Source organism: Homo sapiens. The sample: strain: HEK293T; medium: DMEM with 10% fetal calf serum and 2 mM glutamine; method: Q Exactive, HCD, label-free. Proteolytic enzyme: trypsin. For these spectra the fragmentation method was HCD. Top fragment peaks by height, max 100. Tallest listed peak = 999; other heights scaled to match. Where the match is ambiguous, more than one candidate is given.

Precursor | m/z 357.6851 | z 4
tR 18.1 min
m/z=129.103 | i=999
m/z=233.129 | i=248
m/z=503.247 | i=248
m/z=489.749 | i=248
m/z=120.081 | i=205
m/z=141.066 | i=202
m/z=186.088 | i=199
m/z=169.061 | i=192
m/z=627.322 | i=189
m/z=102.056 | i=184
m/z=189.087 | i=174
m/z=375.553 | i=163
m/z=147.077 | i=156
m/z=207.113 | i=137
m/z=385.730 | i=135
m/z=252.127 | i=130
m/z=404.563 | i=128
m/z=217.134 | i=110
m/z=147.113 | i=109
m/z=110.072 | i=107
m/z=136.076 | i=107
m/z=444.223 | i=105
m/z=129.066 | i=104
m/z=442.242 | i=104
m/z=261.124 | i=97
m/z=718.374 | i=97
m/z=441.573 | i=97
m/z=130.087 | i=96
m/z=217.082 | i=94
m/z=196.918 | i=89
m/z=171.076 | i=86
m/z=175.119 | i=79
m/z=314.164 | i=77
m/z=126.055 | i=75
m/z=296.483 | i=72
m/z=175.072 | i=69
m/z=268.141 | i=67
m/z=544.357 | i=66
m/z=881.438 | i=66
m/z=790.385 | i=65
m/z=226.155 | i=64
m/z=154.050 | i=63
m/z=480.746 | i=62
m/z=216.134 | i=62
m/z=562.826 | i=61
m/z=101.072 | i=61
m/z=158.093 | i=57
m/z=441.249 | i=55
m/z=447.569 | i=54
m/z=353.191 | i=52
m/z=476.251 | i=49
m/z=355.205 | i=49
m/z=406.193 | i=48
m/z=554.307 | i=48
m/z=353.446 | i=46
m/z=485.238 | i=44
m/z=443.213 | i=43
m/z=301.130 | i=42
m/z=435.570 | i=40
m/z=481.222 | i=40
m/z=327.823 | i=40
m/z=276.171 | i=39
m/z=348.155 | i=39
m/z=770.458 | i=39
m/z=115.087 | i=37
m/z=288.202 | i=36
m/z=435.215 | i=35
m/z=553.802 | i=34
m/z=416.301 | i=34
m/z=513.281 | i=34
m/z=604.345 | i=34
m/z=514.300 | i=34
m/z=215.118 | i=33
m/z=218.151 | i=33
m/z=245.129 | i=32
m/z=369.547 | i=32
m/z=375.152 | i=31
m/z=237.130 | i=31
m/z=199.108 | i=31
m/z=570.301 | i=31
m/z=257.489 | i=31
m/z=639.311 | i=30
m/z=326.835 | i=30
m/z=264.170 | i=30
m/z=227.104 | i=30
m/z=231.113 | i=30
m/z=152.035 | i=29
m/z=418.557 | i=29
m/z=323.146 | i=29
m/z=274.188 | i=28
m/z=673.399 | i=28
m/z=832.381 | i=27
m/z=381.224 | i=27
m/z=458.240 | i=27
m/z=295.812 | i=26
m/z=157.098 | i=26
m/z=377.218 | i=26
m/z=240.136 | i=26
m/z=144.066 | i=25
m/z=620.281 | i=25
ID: SSFKPYSKPGSDK
Estimated probability: 0.99
PTMs: none
Calculated mass: 1426.7092 Da
Precursor mass error: +1.4 ppm
Bond coverage: 9 of 12
Source protein: Zinc finger protein 503 (ZNF503, Q96F45)
Protein positions: 173-185
Taxon: Homo sapiens
Neutral mass: 1426.711 Da
Fragment matches:
120.081 → imm. F
129.103 → y1-H2O
130.087 → y1-NH3
136.076 → imm. Y
147.077 → a2
147.113 → y1
175.072 → b2
252.127 → y5^2+
326.835 → y9^3+
348.155 → int(PYS)
406.193 → y4
418.557 → y11^3+
447.569 → y12^3+
476.251 → int(KPYS)
480.746 → y9-H2O^2+
485.238 → y5-H2O
489.749 → y9^2+
503.247 → y5
553.802 → y10^2+
718.374 → y7
881.438 → y8